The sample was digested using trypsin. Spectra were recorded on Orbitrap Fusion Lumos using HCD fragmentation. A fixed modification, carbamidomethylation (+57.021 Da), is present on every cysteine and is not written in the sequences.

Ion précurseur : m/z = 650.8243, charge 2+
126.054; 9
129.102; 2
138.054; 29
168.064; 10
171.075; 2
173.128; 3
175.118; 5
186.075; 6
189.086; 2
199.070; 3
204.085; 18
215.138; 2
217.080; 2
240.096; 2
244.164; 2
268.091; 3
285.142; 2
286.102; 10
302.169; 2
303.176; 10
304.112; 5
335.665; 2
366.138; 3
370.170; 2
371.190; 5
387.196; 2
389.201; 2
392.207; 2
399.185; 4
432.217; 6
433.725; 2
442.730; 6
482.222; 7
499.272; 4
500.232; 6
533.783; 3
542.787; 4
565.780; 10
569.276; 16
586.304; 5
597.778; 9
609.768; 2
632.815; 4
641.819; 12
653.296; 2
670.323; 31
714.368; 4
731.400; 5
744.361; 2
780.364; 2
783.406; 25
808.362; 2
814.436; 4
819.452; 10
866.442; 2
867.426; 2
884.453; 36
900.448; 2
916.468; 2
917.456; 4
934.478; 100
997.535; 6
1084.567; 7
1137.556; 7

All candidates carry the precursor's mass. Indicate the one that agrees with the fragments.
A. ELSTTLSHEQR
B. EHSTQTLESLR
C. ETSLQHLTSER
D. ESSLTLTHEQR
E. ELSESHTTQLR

D, namely ESSLTLTHEQR.

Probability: 99%
What each peak is: y1 175.12 | a2 189.09 | b2-H2O 199.07 | int(LT) 215.14 | b2 217.08 | b3-H2O 286.10 | int(SLT) 302.17 | y2 303.18 | b3 304.11 | y5²⁺ 335.67 | int(SSLT) 389.20 | y6²⁺ 392.21 | b4-H2O 399.19 | y3 432.22 | y7-H2O²⁺ 433.73 | y7²⁺ 442.73 | y8²⁺ 499.27 | b5-H2O 500.23 | y9-H2O²⁺ 533.78 | y9²⁺ 542.79 | y4 569.28 | y10²⁺ 586.30 | prec-H2O²⁺ 641.82 | y5-NH3 653.30 | y5 670.32 | b7-H2O 714.37 | y6 783.41 | y7-H2O 866.44 | y7-NH3 867.43 | y7 884.45 | y8 997.54 | y9 1084.57